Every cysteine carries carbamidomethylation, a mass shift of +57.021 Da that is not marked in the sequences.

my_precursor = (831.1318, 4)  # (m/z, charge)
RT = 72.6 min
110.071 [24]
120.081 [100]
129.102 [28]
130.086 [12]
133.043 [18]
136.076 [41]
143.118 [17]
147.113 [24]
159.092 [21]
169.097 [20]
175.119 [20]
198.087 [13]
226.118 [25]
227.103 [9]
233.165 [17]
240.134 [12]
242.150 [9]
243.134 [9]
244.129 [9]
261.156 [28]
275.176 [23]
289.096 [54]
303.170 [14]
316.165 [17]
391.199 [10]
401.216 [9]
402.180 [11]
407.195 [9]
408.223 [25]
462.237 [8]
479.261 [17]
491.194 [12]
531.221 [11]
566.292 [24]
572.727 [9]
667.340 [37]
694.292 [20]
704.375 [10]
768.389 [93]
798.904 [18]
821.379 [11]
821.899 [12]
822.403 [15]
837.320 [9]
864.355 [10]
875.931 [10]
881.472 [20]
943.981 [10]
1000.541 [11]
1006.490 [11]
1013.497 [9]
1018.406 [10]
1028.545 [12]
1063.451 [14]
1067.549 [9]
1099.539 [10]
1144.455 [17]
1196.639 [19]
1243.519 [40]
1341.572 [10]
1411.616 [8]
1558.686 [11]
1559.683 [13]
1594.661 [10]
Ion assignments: [(147.113, "y1"), (261.156, "y2"), (408.223, "y3"), (479.261, "y4"), (240.134, "y4++"), (566.292, "y5"), (667.340, "y6"), (768.389, "y7"), (881.472, "y8"), (1028.545, "y9"), (1196.639, "y11"), (289.096, "b3"), (402.180, "b4"), (531.221, "b5"), (694.292, "b6"), (129.102, "y1-H2O"), (130.086, "y1-NH3"), (244.129, "y2-NH3"), (391.199, "y3-NH3"), (462.237, "y4-NH3"), (864.355, "b8-H2O"), (169.097, "internal-PA"), (226.118, "internal-PQ"), (243.134, "internal-LE"), (316.165, "internal-PAF"), (407.195, "internal-TSAF"), (110.071, "imm H"), (120.081, "imm F"), (133.043, "imm C(cam)"), (136.076, "imm Y")]
ID: AGCLEYSTPQGQDCGHTYVPAFITTSAFNK picked at isotope +1
Probability correct: 90%
Next best: none
Molecular formula: C145H214N38O48S2 | Matched intensity: 62% | Bond coverage: 14 of 29 | Stretches of unproven order: A1-C3, S7-V19, P20-A21

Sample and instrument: Taxon: Homo sapiens. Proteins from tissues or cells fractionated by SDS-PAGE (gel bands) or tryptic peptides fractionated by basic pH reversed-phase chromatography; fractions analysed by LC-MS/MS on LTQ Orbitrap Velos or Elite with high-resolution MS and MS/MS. The sample: clinical group: histologically normal; time: adult; material: prostate; extract: SDS-PAGE gel protein fractionation; method: gel fractionation, LTQ Orbitrap Elite; fraction: 17. Digested with trypsin. MS/MS fragmentation: HCD.